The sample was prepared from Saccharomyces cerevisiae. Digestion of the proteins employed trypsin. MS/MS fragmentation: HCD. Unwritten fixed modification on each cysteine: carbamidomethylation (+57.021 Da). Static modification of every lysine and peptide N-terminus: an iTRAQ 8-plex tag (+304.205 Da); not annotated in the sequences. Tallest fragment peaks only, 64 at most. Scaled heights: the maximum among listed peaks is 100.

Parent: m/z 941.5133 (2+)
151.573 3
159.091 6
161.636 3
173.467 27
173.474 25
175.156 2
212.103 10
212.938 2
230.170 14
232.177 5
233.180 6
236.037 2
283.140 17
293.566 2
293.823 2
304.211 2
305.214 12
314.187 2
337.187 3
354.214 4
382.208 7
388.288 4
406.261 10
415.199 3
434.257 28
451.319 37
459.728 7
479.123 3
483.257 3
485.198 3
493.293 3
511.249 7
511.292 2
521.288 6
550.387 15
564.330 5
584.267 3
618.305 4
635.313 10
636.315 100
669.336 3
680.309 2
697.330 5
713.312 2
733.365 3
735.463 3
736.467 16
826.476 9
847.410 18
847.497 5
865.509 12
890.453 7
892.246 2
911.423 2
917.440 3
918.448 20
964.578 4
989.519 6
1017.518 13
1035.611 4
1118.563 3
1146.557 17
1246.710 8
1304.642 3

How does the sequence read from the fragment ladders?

Since the precursor at m/z 941.5133 has charge 2+, its neutral mass is 1881.012 Da.

y ions: C-terminus first, starting mass water plus a proton (19.018):
y1 451.319: +432.301 = K(+304.21)
y2 550.387: +99.068 = V
y3 736.467: +186.080 = W
y4 865.509: +129.042 = E
y5 964.578: +99.069 = V
y6 1035.611: +71.033 = A
y8 1246.710: +211.099 = a gap that may be N + P (this step gives no order)
From the last y ion to the whole peptide (MH+): 635.31 = a stretch of undetermined residues

The b series is read from the N-terminus and starts from a proton (1.007):
b1 434.257: +433.250 = E with the terminal +304.21
b2 521.288: +87.031 = S
b3 636.315: +115.027 = D
b4 733.365: +97.050 = P
b5 847.410: +114.045 = N
b6 918.448: +71.038 = A
b7 1017.518: +99.070 = V
b8 1146.557: +129.039 = E
From the final b ion to the whole peptide (MH+ minus water): 717.45 = a stretch of undetermined residues

The match is ESDPNAVEWVK (calculated mass 1881.009 Da).

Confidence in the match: high, 99%
Fragment assignments: W immonium (159.091), int(PN) (212.103), int(PNA) (283.140), tag ion (305.214), int(PNAV) (382.208), a1 (406.261), int(VEW) (415.199), b1 (434.257), y1 (451.319), a2 (493.293), int(PNAVE) (511.249), b2 (521.288), y2 (550.387), b3-H2O (618.305), b3 (636.315), int(PNAVEW) (697.330), b4 (733.365), y3 (736.467), b5 (847.410), y4-H2O (847.497), y4 (865.509), a6 (890.453), b6 (918.448), y5 (964.578), a7 (989.519), b7 (1017.518), y6 (1035.611), a8 (1118.563), b8 (1146.557), y8 (1246.710)